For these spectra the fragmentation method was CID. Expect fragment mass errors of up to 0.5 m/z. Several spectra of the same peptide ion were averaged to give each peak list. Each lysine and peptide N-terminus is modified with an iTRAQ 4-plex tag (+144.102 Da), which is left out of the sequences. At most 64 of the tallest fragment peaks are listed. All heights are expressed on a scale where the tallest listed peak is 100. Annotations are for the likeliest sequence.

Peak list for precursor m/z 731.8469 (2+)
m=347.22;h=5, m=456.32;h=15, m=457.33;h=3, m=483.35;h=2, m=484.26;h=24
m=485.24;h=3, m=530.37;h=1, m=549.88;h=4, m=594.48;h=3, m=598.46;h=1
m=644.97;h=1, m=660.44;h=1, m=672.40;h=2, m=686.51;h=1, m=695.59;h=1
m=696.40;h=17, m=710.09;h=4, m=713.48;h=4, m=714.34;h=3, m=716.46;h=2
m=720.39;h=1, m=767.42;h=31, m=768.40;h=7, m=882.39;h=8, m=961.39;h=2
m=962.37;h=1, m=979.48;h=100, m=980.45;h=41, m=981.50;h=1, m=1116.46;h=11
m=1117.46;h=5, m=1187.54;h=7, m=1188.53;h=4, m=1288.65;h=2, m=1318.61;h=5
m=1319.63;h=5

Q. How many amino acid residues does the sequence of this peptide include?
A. 12 residues long.

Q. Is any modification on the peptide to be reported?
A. Nope.

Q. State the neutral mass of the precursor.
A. Result 1461.679 Da; calc: (m/z − 1.00728) × 2.

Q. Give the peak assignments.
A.
767.42 → y(7)
979.48 → y(9)
1187.54 → y(11)
594.48 → y(11) 2+
484.26 → b(3)
696.40 → b(5)
1288.65 → b(11)
961.39 → y(9)-H2O
456.32 → a(3)
882.39 → y(8) or b(7)
1116.46 → b(9) or y(10)
485.24 → b(3) iso1
768.40 → y(7) iso1
980.45 → y(9) iso1
1188.53 → y(11) iso1

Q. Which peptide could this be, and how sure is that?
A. MAHPDGEYATAR
Match confidence: 99%
Runners-up: nothing close

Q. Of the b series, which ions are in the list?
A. b3, b5 and b11.

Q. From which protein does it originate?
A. Glycolate oxidase 1 (GLO1, Q9LRR9), residues 83 to 94; number of other genes with the same peptide: 1.

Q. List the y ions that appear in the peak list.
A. y7, y9 and y11.

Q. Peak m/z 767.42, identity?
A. m/z 767.42, ion y(7), the last 7 residues (GEYATAR), charge 1+.